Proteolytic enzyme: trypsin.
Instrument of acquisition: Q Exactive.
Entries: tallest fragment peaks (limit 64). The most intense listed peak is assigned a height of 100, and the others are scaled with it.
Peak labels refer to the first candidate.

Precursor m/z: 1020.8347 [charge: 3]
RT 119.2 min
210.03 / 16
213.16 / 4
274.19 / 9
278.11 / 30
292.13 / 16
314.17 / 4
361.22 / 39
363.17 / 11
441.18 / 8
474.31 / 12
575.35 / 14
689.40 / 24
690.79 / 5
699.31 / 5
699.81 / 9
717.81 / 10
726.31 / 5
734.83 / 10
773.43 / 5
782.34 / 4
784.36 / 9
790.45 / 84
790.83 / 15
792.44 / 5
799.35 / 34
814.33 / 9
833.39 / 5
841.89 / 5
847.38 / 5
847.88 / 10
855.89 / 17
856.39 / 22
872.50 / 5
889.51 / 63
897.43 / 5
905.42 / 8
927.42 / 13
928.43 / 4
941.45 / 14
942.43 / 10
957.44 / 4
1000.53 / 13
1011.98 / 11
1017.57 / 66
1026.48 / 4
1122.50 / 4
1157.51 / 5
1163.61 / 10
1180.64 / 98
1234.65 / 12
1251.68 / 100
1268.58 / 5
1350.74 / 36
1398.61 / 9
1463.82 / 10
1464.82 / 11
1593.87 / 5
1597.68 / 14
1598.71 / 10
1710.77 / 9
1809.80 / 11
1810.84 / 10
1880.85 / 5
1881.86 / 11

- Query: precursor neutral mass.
  Neutral mass: 3059.482 Da; formula: (m/z − 1.00728) × 3.

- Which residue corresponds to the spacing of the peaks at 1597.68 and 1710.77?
  The residue matching the gap of 113.09 is leucine or isoleucine (L/I), residue mass 113.08.

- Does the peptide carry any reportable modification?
  No reportable modification.

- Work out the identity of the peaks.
  274.19 (y2), 361.22 (y3), 474.31 (y4), 575.35 (y5), 689.40 (y6), 790.45 (y7), 889.51 (y8), 1017.57 (y9), 1180.64 (y10), 1251.68 (y11), 1350.74 (y12), 1463.82 (y13), 278.11 (b2), 441.18 (b3), 784.36 (b6), 699.31 (b12²⁺), 734.83 (b13²⁺), 1597.68 (b14), 799.35 (b14²⁺), 1710.77 (b15), 855.89 (b15²⁺), 905.42 (b16²⁺), 1880.85 (b17), 773.43 (y7-NH3), 872.50 (y8-NH3), 1000.53 (y9-NH3), 1163.61 (y10-NH3), 1234.65 (y11-NH3), 1122.50 (b10-H2O), 690.79 (b12-NH3²⁺), 726.31 (b13-NH3²⁺), 790.83 (b14-NH3²⁺), 847.38 (b15-NH3²⁺), 213.16 (int. LV), 292.13 (int. YQ), 314.17 (int. AEL), 363.17 (int. AYQ), 847.88 (b15-NH3²⁺ iso1), 856.39 (b15²⁺ iso1), 1464.82 (y13 iso1)

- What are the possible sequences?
  YNYTNKPDGSQEAELVAYQVTNTLSVR (firm)

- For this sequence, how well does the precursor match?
  The calculated m/z is 1020.8351, so the error is -0.4 ppm.